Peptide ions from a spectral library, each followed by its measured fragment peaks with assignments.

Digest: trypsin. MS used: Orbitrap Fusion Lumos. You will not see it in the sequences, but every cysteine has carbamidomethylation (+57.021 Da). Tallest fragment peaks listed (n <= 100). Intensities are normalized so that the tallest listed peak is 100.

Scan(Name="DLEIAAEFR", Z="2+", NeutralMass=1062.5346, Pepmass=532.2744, peaks={102.055: (4, "imm. E"), 102.152: 1, 108.579: 1, 110.071: 2, 110.084: 1, 120.081: (10, "imm. F"), 127.086: 10, 129.102: 4, 136.075: 2, 147.113: 3, 157.134: (2, "int IA-CO"), 158.092: (2, "y1-NH3"), 175.090: 6, 175.119: (11, "y1"), 183.112: 5, 184.096: 2, 185.128: (3, "int IA"), 197.128: 3, 201.123: (100, "a2"), 205.097: 4, 215.139: (7, "int LE-CO"), 228.096: 2, 229.118: (40, "b2"), 243.134: (4, "int LE"), 246.127: 2, 249.122: 2, 274.187: 16, 293.843: 2, 296.161: 4, 305.160: (5, "y2-NH3"), 306.854: 2, 318.181: 4, 322.186: (26, "y2"), 358.160: (26, "b3"), 402.222: 2, 451.228: (9, "y3"), 457.018: 2, 522.268: (24, "y4"), 593.303: (82, "y5"), 686.407: 5, 706.387: (60, "y6"), 789.451: 14, 817.417: (8, "y7-H2O"), 835.429: (63, "y7")})
Conf.: confident, 99%